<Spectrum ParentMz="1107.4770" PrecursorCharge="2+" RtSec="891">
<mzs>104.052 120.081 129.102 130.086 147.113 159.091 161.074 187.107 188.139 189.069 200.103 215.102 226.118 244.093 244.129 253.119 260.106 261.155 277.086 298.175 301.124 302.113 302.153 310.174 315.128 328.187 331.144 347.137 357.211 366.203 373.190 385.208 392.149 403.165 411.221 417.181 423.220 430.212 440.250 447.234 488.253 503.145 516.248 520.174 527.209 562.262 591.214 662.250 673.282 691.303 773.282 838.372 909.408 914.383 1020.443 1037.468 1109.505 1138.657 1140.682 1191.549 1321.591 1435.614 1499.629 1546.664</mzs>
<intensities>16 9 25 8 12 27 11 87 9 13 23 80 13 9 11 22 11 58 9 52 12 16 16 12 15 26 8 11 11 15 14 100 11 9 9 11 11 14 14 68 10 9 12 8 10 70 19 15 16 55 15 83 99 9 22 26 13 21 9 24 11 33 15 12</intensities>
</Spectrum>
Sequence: DVLGMAQDEM[+15.9949]AQAFEDWNK
Match confidence: high, 99%
Elemental formula: C94H140N24O34S2
Precursor error: -0.5 ppm
Intensity explained: 76%
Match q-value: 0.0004
Measured neutral mass: 2212.939 Da
Order not shown by the fragments: D1-V2, A6-A11
Ions assigned:
- 147.11: y1 +K
- 261.16: y2 +N
- 447.23: y3 +W
- 562.26: y4 +D
- 691.30: y5 +E
- 838.37: y6 +F
- 909.41: y7 +A
- 1037.47: y8 +Q
- 215.10: b2 +DV
- 328.19: b3 +L
- 385.21: b4 +G
- 516.25: b5 +M
- 129.10: y1-18
- 130.09: y1-17
- 244.13: y2-17
- 430.21: y3-17
- 1020.44: y8-17
- 1191.55: y10-64
- 1435.61: y12-64
- 310.17: b3-18
- 187.11: a2
- 357.21: a4
- 488.25: a5
- 161.07: int GM-28
- 189.07: int GM
- 200.10: int AQ
- 244.09: int QD
- 260.11: int GMA
- 277.09: int EM[+15.9949]
- 302.11: int DW
- 302.15: int LGM
- 315.13: int AQD
- 331.14: int MAQ
- 347.14: int M[+15.9949]AQ
- 373.19: int LGMA
- 520.17: int QDEM[+15.9949]
- 104.05: imm(M)
- 120.08: imm(F)
- 159.09: imm(W)

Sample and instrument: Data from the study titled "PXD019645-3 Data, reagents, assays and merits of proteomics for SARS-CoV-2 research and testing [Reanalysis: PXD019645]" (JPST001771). The study provides deep proteomes of cell line models used in SARS-CoV-2 research (Calu-3, Caco-2, ACE2-transfected A549, Vero E6) and follows proteome changes upon SARS-CoV-2 infection of Vero E6 cells. It also builds spectral libraries for DIA and PRM assays of viral proteins. Sample conditions: material: cells. Digestion of the proteins employed trypsin. The instrument in this experiment was Orbitrap Fusion Lumos.